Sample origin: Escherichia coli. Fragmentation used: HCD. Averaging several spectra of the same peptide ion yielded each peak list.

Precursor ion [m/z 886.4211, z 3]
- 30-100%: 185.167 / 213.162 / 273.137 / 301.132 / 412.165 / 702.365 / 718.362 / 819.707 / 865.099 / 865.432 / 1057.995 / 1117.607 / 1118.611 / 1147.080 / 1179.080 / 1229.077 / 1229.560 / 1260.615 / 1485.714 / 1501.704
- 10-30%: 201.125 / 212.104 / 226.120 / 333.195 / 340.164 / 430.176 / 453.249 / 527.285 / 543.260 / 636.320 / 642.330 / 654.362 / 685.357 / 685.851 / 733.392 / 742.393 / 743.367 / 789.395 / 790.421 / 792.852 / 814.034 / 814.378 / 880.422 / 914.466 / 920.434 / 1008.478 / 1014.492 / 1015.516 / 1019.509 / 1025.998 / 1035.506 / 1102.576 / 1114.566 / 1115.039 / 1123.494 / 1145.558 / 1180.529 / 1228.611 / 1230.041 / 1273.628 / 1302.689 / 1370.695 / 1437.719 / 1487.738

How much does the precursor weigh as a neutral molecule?
Subtract 1.00728 from the m/z and multiply the result by 3: 2656.241 Da.

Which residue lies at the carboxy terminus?
Arginine (R)

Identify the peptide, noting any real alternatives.
- HYEIVFM[Oxidation]VHPDQSEQVPGMIER 0.90
- HYEIVFMVH[Oxidation]PDQSEQVPGMIER 0.05

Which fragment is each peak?
mz,ion
273.14,a2
301.13,b2
412.17,b3-H2O
430.18,b3
543.26,b4
642.33,b5
702.37,y6
743.37,y13++
789.40,b6
865.10,prec-CH4SO+++
865.43,prec-CH4SO+++ iso1
880.42,prec-H2O+++
1008.48,y17++
1035.51,b8
1114.57,y19++
1145.56,y10
1147.08,y20-CH4SO++
1179.08,y20++
1228.61,y21-CH4SO++
1260.62,y21++
1273.63,y11
1485.71,y13

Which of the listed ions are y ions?
y6, y10, y11, y13, y17, y19, y20 and y21.